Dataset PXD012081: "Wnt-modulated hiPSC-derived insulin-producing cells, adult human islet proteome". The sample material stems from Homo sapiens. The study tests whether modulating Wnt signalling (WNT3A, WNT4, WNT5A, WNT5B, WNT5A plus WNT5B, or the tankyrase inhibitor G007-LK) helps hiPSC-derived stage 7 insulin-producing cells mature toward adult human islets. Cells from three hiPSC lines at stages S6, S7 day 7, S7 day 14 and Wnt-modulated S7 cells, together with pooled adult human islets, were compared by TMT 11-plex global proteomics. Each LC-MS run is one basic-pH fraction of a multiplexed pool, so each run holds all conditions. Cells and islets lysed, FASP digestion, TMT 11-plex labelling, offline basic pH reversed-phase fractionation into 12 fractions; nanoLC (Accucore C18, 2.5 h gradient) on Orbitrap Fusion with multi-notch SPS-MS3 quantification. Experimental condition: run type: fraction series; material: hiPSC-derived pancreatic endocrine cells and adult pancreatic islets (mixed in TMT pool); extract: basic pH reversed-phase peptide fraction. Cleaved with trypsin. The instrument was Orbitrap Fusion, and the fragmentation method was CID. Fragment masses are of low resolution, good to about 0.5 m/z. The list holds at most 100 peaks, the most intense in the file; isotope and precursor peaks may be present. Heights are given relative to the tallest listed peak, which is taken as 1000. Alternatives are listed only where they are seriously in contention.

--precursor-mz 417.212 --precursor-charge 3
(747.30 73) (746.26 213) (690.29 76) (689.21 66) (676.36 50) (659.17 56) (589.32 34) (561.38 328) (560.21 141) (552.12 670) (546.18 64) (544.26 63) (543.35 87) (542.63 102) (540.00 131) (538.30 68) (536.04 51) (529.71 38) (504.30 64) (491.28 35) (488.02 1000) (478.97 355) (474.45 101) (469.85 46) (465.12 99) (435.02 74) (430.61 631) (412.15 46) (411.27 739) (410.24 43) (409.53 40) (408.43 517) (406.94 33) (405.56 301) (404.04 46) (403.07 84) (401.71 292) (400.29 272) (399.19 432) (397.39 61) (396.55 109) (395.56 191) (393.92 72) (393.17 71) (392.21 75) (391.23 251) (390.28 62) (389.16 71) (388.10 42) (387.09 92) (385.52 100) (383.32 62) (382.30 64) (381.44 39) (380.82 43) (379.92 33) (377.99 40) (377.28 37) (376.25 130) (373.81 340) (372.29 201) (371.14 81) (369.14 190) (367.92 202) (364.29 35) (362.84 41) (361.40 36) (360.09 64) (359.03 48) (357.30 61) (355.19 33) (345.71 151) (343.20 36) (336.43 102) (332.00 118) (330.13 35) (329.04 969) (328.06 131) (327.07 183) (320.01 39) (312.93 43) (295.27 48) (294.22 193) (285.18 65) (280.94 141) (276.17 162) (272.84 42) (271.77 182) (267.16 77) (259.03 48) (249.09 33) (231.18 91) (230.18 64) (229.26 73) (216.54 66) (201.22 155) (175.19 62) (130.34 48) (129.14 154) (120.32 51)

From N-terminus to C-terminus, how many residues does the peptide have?
Length: 9 residues.

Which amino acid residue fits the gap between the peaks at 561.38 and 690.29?
The interval measures 128.91 and matches glutamate (E), residue mass 129.04.

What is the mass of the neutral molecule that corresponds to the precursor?
Neutral mass: 1248.614 Da; formula: (m/z − 1.00728) × 3.

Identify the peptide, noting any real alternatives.
* (tmt)-NC(cam)GEGVQTR	0.98

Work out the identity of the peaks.
y1 +R (175.19), y2 +T (276.17), y5 +GVQ (560.21), y5++ (280.94), y7 +GE (746.26), y7++ (373.81), b2 +(tmt)-NC(cam) (504.30), b3 +G (561.38), b4 +E (690.29), b7++ +GVQ (488.02), b7-H2O++ (478.97), b3-H2O or y5-NH3 (543.35), precursor-H2O+++ (411.27)